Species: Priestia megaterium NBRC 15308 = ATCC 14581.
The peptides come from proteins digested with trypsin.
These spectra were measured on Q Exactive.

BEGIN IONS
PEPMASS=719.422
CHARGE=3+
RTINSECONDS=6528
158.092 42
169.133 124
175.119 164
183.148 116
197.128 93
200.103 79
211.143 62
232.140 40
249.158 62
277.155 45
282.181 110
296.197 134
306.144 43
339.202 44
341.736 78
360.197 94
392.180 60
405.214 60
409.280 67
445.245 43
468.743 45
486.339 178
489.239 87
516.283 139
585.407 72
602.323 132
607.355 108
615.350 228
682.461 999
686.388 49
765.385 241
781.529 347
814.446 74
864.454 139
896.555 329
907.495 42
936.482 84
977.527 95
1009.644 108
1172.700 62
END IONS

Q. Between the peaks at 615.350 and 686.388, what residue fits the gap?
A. Peak-to-peak difference 71.038; matches alanine (A), residue mass 71.037.

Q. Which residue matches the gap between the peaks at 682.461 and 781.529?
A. A difference of 99.068 is observed; it matches valine (V), residue mass 99.068.

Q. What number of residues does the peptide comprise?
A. A total of 20 residues.

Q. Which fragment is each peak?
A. 175.119 = y(1), 486.339 = y(4), 585.407 = y(5), 682.461 = y(6), 341.736 = y(6)++, 781.529 = y(7), 896.555 = y(8), 1009.644 = y(9), 1172.700 = y(10), 615.350 = b(6), 686.388 = b(7), 158.092 = y(1)-NH3, 169.133 = internal VP-CO, 183.148 = internal IP-CO, 197.128 = internal VP, 200.103 = internal AQ, 211.143 = internal IP, 249.158 = internal YL-CO, 277.155 = internal YL, 282.181 = internal PIA, 296.197 = internal VPV, 306.144 = internal AYA, 392.180 = internal YLD, 405.214 = internal QYL, 409.280 = internal PVVI, 445.245 = internal PIAY, 516.283 = internal PIAYA

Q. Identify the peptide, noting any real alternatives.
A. GIPIAYAVAQYLDVPVVIVR (confidence 99%)
Probable second peptide in the scan: ISGVNPADISILLVYIEQGR, charge 3, m/z 719.73; its peaks: 232.140 = y(2), 360.197 = y(3), 489.239 = y(4), 602.323 = y(5), 765.385 = y(6), 864.454 = y(7)